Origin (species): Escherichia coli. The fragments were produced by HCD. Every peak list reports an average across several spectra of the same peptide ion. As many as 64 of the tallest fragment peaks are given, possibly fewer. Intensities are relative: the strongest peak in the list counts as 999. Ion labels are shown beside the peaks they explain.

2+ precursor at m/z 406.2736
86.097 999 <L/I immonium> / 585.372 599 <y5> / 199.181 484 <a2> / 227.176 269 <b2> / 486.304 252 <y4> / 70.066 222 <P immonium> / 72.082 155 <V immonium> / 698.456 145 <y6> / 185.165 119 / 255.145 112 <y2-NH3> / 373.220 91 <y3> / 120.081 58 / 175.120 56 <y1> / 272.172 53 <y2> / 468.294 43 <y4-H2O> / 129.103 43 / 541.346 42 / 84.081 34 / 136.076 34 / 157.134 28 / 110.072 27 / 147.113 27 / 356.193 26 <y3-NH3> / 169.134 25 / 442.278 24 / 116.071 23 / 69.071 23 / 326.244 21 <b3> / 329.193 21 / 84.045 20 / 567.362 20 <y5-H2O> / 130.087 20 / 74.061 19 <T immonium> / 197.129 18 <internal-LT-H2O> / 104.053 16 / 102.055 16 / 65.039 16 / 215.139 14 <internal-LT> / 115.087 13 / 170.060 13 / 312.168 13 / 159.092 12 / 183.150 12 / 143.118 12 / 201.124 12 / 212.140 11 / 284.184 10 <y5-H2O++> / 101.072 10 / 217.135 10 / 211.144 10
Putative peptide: ILVLTPR
How sure: 99%
Chemical formula: C38H70N10O9
Calculated monoisotopic mass: 810.5327 Da
Intensity explained: 83%